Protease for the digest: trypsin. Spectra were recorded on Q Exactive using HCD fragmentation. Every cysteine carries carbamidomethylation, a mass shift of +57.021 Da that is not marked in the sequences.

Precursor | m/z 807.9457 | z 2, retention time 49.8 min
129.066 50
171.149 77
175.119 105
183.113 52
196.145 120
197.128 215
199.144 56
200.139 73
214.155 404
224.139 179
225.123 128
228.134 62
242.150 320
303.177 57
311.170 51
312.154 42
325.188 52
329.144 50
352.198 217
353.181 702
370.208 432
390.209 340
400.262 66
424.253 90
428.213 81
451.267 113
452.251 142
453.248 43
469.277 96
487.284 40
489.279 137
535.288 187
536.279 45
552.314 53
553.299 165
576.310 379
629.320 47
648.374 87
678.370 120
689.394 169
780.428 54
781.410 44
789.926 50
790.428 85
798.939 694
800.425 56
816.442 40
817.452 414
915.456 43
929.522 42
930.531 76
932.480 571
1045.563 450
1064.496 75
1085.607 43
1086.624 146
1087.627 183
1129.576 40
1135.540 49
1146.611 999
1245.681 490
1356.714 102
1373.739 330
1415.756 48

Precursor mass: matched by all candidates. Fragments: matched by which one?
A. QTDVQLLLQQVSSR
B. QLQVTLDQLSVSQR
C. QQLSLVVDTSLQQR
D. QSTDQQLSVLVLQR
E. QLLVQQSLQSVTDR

Which one? B, QLQVTLDQLSVSQR. Matched b and y fragment ions: 4 for A, 15 for B, 5 for C, 2 for D and 3 for E.

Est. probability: 0.99
Peaks accounted for:
175.12: y1+
200.14: internal-QV-CO
214.16: a2+
224.14: b2-H2O+
225.12: b2-NH3+
228.13: internal-QV
242.15: b2+
303.18: y2+
352.20: b3-H2O+
353.18: b3-NH3+
370.21: b3+
390.21: y3+
451.27: b4-H2O+
452.25: b4-NH3+
469.28: b4+
489.28: y4+
552.31: b5-H2O+
553.30: b5-NH3+
576.31: y5+
678.37: y12-H2O++
689.39: y6+
780.43: b7-H2O+
781.41: b7-NH3+
798.94: p-H2O++
800.43: y7-NH3+
817.45: y7+
915.46: y8-NH3+
932.48: y8+
1045.56: y9+
1129.58: y10-NH3+
1146.61: y10+
1245.68: y11+
1356.71: y12-NH3+
1373.74: y12+